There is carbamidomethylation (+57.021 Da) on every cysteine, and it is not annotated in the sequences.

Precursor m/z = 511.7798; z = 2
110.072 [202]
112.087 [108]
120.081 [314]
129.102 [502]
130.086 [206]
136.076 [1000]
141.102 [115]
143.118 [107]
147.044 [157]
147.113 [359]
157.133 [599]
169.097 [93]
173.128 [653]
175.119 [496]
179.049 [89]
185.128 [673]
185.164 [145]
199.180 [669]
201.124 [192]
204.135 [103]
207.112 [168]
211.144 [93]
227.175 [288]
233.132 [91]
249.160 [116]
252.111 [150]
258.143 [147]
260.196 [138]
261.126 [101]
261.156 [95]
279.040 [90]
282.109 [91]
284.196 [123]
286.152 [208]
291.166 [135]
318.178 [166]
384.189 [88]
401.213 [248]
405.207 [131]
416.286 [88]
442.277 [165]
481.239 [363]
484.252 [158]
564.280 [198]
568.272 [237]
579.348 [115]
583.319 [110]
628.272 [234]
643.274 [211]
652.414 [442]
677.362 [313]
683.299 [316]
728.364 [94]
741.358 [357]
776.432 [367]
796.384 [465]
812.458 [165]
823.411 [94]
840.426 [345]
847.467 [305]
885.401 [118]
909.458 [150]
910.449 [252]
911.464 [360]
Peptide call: ILIDYNSGK
Assignment confidence: almost certain
Modified residues: none | Explained intensity: 29% | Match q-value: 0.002 | Termini: one end was not made by the enzyme
Peak assignments: 129.102 (y1-H2O), 130.086 (y1-NH3), 136.076 (imm(Y)), 147.113 (y1), 199.180 (a2), 204.135 (y2), 227.175 (b2), 291.166 (y3), 405.207 (y4), 568.272 (y5), 683.299 (y6), 796.384 (y7), 909.458 (y8)

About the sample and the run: Digestion protease: trypsin. Instrument = Q Exactive; fragmentation = HCD.